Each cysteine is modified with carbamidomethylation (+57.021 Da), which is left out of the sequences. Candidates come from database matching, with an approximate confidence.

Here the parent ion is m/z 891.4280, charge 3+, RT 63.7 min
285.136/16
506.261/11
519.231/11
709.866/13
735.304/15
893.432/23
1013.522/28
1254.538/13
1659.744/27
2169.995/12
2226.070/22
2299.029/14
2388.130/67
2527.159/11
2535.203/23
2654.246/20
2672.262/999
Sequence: HFYASEGFTVDYKNPAEAAAEINK
Confidence: 90%
Mods: none; Explained intensity: 94%; Precursor neutral mass: 2671.262 Da; Order not fixed by the main ion series: Y3-A4, S5-E6, G7-D11, Y12-N14, P15-A20, I22-K24
Explained peaks:
- 1013.522: y10
- 709.866: y13²⁺
- 2388.130: y22
- 2535.203: y23
- 285.136: b2
- 519.231: b4
- 735.304: b6
- 1254.538: b11
- 1659.744: b14
- 2169.995: b20
- 2299.029: b21
- 2672.262: p

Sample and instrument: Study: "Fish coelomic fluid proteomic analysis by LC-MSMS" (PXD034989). Proteolysis: trypsin. Spectra from timsTOF Pro.